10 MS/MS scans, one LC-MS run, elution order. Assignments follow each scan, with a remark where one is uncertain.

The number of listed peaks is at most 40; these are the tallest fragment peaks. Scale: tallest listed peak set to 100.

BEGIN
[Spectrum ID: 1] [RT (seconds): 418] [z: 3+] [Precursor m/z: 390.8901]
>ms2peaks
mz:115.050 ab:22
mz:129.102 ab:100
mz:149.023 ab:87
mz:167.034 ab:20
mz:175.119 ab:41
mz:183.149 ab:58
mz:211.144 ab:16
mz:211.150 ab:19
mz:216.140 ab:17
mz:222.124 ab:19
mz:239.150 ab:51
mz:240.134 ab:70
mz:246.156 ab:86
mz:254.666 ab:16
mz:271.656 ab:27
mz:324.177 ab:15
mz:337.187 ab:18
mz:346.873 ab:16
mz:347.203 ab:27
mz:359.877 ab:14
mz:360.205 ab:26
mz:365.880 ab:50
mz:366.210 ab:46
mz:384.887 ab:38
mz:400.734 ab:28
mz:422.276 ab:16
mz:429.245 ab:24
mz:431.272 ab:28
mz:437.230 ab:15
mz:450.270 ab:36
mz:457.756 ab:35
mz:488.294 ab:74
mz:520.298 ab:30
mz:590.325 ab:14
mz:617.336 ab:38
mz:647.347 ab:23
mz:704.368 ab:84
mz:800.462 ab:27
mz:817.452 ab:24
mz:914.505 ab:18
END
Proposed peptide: QKPLSEK[GG]AR
Confidence: firm
Mods: a diglycine remnant of ubiquitin on K7 | Calculated mass: 1169.6517 Da | Intensity explained: 49% | Backbone bonds with an ion: 7 of 8 | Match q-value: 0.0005
Peak identities:
ion	m/z
y1	175.119
y2	246.156
y3	488.294
y4	617.336
y5	704.368
y6	817.452
y7	914.505
y7(2+)	457.756
b2-H2O	239.150
b2-NH3	240.134
b3-NH3	337.187
b4-NH3	450.270
precursor-H2O(3+)	384.887
internal PL-CO	183.149
internal PL	211.144

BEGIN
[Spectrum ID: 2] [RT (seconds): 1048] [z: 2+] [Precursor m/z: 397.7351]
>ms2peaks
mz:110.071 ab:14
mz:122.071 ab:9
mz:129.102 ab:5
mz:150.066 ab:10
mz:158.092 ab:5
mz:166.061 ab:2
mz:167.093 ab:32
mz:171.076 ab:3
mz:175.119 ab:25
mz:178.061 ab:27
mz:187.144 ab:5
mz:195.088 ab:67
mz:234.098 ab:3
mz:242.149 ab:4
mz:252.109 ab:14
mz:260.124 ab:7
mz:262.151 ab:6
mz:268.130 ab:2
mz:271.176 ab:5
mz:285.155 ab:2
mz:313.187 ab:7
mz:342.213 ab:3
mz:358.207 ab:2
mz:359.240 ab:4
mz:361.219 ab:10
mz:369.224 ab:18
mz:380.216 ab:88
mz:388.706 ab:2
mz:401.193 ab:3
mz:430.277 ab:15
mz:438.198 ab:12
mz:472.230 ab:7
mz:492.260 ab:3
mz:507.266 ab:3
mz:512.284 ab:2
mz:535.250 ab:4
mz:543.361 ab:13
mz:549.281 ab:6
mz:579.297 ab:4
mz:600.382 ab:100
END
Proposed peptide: GHGLAAIR
Confidence: firm
Mods: none | Calculated mass: 793.4559 Da | Intensity explained: 60% | Backbone bonds with an ion: 7 of 7 | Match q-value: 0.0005
Peak identities:
ion	m/z
y1	175.119
y3	359.240
y4	430.277
y5	543.361
y6	600.382
y7(2+)	369.224
b2	195.088
b3	252.109
b6	507.266
y1-NH3	158.092
y2-NH3	271.176
y3-NH3	342.213
b3-H2O	234.098
a2	167.093
internal GLA	242.149
internal GLAA	313.187
H immonium	110.071

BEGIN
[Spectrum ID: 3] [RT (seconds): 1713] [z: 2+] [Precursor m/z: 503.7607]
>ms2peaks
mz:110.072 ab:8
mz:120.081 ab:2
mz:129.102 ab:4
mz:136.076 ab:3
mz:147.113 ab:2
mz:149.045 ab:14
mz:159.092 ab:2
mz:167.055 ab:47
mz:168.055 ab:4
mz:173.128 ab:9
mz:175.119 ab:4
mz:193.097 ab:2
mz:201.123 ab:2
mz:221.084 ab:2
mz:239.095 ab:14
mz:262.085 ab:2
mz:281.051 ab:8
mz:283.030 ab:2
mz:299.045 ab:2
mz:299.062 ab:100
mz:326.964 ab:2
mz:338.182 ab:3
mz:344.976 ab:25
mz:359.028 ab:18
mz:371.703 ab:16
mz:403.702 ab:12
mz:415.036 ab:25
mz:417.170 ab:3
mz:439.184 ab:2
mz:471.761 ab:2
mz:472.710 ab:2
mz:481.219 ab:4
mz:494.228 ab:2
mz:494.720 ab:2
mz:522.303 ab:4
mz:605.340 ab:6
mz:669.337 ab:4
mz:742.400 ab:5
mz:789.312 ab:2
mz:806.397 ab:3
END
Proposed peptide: TVHM[Oxidation]SLFR
Confidence: good
Mods: oxidation on M4 | Calculated mass: 1005.5066 Da | Intensity explained: 22% | Backbone bonds with an ion: 4 of 7 | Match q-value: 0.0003
Peak identities:
ion	m/z
y1	175.119
y4	522.303
y5	669.337
y6	806.397
y6(2+)	403.702
b2	201.123
b3	338.182
y5-CH4SO	605.340
y6-CH4SO	742.400
y6-CH4SO(2+)	371.703
a2	173.128
precursor-CH4SO(2+)	471.761
H immonium	110.072
F immonium	120.081

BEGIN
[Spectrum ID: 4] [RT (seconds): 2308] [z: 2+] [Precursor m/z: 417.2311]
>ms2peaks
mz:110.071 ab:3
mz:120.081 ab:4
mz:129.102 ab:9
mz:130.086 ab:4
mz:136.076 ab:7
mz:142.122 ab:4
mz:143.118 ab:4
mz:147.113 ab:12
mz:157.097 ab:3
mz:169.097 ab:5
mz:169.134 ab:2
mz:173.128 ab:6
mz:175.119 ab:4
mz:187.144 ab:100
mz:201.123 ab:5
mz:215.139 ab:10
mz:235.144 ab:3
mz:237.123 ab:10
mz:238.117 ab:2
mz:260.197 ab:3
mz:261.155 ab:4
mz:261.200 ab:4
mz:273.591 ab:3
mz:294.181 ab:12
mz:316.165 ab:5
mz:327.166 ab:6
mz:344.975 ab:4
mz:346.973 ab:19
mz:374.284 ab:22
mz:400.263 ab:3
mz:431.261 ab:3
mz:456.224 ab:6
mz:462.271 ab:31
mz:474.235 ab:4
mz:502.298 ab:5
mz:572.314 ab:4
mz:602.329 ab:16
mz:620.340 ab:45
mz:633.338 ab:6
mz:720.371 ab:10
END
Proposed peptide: ISMAGLNK
Confidence: good
Mods: none | Calculated mass: 832.4477 Da | Intensity explained: 15% | Backbone bonds with an ion: 6 of 7 | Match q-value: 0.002
Peak identities:
ion	m/z
y1	147.113
y2	261.155
y4	431.261
y5	502.298
y6	633.338
y7	720.371
b2	201.123
y1-H2O	129.102
y1-NH3	130.086
a2	173.128

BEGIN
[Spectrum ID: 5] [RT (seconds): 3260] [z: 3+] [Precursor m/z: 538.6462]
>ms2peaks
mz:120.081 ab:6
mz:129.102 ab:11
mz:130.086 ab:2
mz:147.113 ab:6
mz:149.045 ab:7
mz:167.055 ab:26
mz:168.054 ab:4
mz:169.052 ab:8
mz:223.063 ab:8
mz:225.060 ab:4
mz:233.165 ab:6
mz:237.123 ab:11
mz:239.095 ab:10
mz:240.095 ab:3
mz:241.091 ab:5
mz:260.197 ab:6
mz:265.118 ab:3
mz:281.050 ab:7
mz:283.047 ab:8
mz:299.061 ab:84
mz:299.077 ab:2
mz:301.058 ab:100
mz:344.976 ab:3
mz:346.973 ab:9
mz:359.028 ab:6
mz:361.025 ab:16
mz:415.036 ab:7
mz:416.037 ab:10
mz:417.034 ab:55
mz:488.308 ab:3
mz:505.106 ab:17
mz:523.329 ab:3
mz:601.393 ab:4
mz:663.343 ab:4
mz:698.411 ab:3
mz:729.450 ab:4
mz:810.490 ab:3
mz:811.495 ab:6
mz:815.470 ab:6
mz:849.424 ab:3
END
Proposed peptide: NK[GG]ADLTKQLVELK
Confidence: tentative
Not ruled out: NKADLTK[GG]QLVELK (speculative)
The peaks do not settle the modification site.
Peak identities for the leading candidate:
ion	m/z
y1	147.113
y2	260.197
y4	488.308
y5	601.393
y6	729.450
y1-H2O	129.102
y1-NH3	130.086

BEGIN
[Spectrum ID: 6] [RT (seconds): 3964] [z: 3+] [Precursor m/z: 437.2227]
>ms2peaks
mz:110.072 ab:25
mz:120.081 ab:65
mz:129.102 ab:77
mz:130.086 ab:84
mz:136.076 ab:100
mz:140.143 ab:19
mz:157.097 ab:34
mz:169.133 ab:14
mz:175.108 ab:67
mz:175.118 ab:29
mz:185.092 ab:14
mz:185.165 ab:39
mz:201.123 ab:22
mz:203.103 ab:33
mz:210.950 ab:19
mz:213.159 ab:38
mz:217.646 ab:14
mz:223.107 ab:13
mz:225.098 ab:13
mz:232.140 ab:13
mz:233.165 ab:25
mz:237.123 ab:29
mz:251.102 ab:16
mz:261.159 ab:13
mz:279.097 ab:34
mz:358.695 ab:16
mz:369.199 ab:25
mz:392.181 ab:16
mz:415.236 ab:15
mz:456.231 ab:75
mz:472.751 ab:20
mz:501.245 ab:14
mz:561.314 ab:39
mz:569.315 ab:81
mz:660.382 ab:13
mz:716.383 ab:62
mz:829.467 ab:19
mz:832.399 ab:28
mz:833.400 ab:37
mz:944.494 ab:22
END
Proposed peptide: TTYDLFLSHGR
Confidence: firm
Mods: none | Calculated mass: 1308.6463 Da | Intensity explained: 62% | Backbone bonds with an ion: 9 of 10 | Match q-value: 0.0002
Peak identities:
ion	m/z
y1	175.118
y2	232.140
y3	369.199
y4	456.231
y5	569.315
y6	716.383
y6(2+)	358.695
y7	829.467
y7(2+)	415.236
y8	944.494
y8(2+)	472.751
b2	203.103
b2-H2O	185.092
a2	175.108
internal LS	201.123
internal SH	225.098
internal LF-CO	233.165
internal YD-CO	251.102
internal LF	261.159
internal YD	279.097
internal YDL	392.181
H immonium	110.072
F immonium	120.081
Y immonium	136.076

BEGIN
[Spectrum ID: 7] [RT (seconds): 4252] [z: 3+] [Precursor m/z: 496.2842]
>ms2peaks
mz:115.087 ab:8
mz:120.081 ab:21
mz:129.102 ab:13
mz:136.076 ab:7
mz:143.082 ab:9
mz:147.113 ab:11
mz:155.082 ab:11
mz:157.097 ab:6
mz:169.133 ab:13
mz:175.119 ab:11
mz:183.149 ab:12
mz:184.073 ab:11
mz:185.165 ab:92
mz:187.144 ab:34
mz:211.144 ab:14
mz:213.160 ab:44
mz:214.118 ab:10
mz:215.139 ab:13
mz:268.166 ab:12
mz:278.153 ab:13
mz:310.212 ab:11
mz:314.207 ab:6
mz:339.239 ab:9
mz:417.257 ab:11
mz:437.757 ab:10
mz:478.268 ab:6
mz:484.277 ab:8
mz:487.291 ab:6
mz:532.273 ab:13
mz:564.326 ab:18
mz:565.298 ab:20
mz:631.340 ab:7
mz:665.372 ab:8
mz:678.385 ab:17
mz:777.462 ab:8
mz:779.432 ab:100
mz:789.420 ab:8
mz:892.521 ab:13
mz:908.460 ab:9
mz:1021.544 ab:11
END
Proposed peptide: VGPLVLENTFK[GG]R
Confidence: firm
Mods: a diglycine remnant of ubiquitin on K11 | Calculated mass: 1485.8304 Da | Intensity explained: 16% | Backbone bonds with an ion: 7 of 11 | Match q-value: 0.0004
Peak identities:
ion	m/z
y1	175.119
y2	417.257
y3	564.326
y4	665.372
y6	908.460
y7	1021.544
b2	157.097
a2	129.102
F immonium	120.081
Further peaks fit a co-eluting peptide: VLTLSTVMK [z=2] - y1 147.113, b2 213.160, y2 278.153, b3 314.207, y4 478.268, y5 565.298, y6 678.385, y7 779.432, y8 892.521

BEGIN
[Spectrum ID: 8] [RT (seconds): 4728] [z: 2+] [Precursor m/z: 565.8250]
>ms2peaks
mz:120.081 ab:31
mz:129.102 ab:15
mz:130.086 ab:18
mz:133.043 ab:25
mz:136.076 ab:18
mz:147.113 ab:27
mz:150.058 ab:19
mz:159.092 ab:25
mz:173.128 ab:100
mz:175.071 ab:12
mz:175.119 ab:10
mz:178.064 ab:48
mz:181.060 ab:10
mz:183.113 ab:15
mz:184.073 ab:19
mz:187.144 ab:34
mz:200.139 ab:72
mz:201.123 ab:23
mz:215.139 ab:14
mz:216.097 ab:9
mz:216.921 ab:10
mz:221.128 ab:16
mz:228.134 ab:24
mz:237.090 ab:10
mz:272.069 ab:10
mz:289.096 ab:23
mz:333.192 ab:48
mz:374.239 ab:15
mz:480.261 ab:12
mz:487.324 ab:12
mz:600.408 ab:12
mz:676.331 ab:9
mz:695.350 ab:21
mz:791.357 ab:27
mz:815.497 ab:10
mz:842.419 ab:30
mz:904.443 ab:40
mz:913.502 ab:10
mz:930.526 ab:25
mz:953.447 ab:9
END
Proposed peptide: SLDNTLLNLK
Confidence: firm
Mods: none | Calculated mass: 1129.6343 Da | Intensity explained: 31% | Backbone bonds with an ion: 6 of 9 | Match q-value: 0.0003
Peak identities:
ion	m/z
y1	147.113
y3	374.239
y4	487.324
y5	600.408
y7	815.497
y8	930.526
b2	201.123
y1-H2O	129.102
y1-NH3	130.086
y8-NH3	913.502
b2-H2O	183.113
a2	173.128

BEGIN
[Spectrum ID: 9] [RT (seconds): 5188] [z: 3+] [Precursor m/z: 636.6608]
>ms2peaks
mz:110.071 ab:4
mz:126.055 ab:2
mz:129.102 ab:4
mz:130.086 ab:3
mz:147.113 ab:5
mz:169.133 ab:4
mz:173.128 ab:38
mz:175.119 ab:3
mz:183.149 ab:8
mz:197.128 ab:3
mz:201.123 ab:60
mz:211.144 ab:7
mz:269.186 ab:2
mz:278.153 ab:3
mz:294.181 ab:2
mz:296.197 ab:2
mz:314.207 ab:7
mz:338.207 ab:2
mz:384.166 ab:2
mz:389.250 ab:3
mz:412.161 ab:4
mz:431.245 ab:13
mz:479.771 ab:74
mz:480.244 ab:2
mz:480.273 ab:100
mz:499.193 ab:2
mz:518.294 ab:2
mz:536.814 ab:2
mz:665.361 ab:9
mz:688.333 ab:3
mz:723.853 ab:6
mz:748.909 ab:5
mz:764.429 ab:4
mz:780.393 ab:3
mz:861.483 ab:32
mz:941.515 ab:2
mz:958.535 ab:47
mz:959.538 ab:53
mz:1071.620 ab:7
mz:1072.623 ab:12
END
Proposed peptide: [Gln->pyro-Glu]-QYHSMFVRPVFALAMK
Confidence: good
Mods: cyclisation to pyroglutamate on the N-terminus | Calculated mass: 1906.9586 Da | Intensity explained: 8% | Backbone bonds with an ion: 7 of 15 | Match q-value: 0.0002
Peak identities:
ion	m/z
y1	147.113
y2	278.153
y13(2+)	748.909
b3	412.161
b4	499.193
b11(2+)	688.333
b12(2+)	723.853
b13(2+)	780.393
y1-H2O	129.102
y1-NH3	130.086
a3	384.166
H immonium	110.071
Further peaks fit a co-eluting peptide: TVLPPVFETLR [z=2] - y1 175.119, b2 201.123, b3 314.207, y3 389.250, y4 518.294, y5 665.361, y6 764.429, y7 861.483, y8 958.535, y9 1071.620

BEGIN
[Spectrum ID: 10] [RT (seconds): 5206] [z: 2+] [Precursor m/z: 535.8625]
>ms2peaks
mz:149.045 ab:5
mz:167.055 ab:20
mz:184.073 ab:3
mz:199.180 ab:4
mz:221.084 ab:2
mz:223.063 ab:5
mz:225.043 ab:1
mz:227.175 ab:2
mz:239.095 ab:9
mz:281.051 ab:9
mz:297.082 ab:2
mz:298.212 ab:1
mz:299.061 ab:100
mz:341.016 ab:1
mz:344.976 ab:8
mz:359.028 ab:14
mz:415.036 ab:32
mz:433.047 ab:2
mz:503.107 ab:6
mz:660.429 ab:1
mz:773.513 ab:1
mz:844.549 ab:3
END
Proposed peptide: LLALVISTLK
Confidence: good
Mods: none | Calculated mass: 1069.7111 Da | Intensity explained: 6% | Backbone bonds with an ion: 3 of 9 | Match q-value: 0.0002
Peak identities:
ion	m/z
y6	660.429
y7	773.513
y8	844.549
b2	227.175
b3	298.212
a2	199.180

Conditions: The biological source of the sample is Phaffia rhodozyma. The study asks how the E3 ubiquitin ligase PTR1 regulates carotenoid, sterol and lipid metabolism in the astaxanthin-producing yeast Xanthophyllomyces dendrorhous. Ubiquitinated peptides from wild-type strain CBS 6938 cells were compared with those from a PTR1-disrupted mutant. Digested with trypsin. Mass spectrometer: Q Exactive HF-X. Fragmentation method: HCD.